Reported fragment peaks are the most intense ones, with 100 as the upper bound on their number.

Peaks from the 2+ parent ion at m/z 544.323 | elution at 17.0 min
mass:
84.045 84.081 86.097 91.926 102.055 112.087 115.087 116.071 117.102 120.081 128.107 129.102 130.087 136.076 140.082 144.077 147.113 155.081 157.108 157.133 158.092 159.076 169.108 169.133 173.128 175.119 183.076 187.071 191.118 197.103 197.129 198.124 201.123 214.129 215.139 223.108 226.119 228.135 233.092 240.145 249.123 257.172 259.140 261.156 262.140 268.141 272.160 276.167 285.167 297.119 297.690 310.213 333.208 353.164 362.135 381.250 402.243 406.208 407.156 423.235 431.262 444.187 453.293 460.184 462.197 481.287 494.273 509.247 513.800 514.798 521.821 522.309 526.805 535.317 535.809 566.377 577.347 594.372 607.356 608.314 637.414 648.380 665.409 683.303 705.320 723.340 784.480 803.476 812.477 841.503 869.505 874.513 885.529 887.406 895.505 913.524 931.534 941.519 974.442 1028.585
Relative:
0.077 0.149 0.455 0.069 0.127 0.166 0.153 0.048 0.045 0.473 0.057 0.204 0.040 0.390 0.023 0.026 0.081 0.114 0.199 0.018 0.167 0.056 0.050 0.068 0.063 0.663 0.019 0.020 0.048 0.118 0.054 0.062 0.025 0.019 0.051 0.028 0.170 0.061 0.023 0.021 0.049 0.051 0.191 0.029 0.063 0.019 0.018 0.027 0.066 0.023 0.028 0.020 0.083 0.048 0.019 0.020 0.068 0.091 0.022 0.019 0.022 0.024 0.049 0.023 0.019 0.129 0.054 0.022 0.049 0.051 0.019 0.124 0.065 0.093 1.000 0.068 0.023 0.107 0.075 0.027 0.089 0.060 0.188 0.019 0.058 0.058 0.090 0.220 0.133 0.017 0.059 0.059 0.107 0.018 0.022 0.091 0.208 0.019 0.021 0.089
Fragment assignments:
mz,ion
175.119,y1+
276.167,y2+
423.235,y3+
494.273,y4+
607.356,y5+
803.476,y7+
402.243,y7++
874.513,y8+
931.534,y9+
214.129,b2+
285.167,b3+
481.287,b5+
594.372,b6+
297.690,b6++
665.409,b7+
333.208,b7++
812.477,b8+
913.524,b9+
157.108,y1-H2O+
158.092,y1-NH3+
259.140,y2-NH3+
406.208,y3-NH3+
197.103,b2-NH3+
268.141,b3-NH3+
577.347,b6-NH3+
648.380,b7-NH3+
257.172,a3+
453.293,a5+
566.377,a6+
637.414,a7+
784.480,a8+
885.529,a9+
535.317,parent-H2O++
535.809,parent-NH3++
169.133,PV-CO internal
197.129,PV internal
226.119,GAP internal
249.123,FT internal
310.213,PVL internal
381.250,APVL internal
431.262,VLAF internal
86.097,imm. L/I
112.087,imm. R-NH3
120.081,imm. F
Best candidate: RGAPVLAFTR
Estimated confidence: 99%
Not ruled out: none
Modified residues: none
Explained intensity: 66%
Cleavages seen: 8 of 9
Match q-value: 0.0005
Protein match: Pyruvate/ketoisovalerate oxidoreductase, gamma subunit (Cthe_2794, A3DJ64)
Organism: Acetivibrio thermocellus
Observed mass: 1086.631 Da

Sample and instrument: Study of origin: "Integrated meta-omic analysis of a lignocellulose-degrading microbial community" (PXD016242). Recorded for this sample: organism: SEM1b microbial consortium (Ruminiclostridium thermocellum, Coprothermobacter proteolyticus, Methanothermobacter thermautotrophicus and others); material: cells from culture; medium: spruce cellulose medium; time: 13 h. Cleaved with trypsin. Spectra were recorded on Q Exactive using HCD fragmentation.